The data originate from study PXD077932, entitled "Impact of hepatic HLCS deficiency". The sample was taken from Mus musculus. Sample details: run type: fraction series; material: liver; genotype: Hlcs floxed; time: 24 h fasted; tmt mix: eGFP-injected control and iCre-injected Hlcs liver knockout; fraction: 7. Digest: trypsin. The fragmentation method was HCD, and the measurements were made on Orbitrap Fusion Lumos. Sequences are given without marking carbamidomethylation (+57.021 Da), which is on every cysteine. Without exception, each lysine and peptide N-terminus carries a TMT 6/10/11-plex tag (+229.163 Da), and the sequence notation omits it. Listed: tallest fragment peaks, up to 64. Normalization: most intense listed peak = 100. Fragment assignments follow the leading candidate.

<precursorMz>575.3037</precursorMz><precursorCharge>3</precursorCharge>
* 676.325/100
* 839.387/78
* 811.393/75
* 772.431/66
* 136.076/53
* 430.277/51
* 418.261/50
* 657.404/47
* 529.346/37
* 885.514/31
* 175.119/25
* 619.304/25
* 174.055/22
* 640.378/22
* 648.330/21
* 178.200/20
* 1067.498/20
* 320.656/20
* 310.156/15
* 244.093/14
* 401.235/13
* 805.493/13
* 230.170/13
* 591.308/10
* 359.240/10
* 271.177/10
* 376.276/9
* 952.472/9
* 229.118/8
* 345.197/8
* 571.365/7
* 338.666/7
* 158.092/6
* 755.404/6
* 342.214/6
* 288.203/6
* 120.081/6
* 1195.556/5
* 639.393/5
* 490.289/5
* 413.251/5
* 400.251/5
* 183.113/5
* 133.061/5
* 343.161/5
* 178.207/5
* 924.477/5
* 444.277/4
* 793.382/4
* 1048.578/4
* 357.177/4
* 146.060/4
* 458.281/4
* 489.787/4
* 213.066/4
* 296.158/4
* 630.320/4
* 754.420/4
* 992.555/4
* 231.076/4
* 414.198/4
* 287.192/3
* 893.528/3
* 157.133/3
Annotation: y1 at 175.12 | y2 at 288.20 | y3 at 359.24 | y4 at 430.28 | y5 at 529.35 | y6 at 657.40 | y7 at 772.43 | y8 at 885.51 | y9 at 1048.58 | b1 at 287.19 | b2 at 401.24 | b3 at 619.30 | b4 at 676.33 | b5 at 839.39 | b6 at 952.47 | b7 at 1067.50 | b8 at 1195.56 | y1-NH3 at 158.09 | y2-NH3 at 271.18 | y3-NH3 at 342.21 | y4-NH3 at 413.25 | y6-NH3 at 640.38 | y7-H2O at 754.42 | y7-NH3 at 755.40 | a3 at 591.31 | a4 at 648.33 | a5 at 811.39 | a6 at 924.48 | internal-LD at 229.12 | internal-DQ at 244.09 | internal-DQV at 343.16 | internal-LDQ at 357.18 | internal-DQVA at 414.20 | immonium Y at 136.08 | intact tag at 230.17
ID: GNW[Dioxidation]GYLDQVAALR, probability 0.90
Modifications: dioxidation on W3; Elemental formula: C74[13C]4H119N20[15N]O23; Monoisotopic mass: 1722.8892 Da; Matched intensity: 76%; Bond coverage: 12 of 12; Observed mass: 1722.889 Da; Order not fixed by the main ion series: none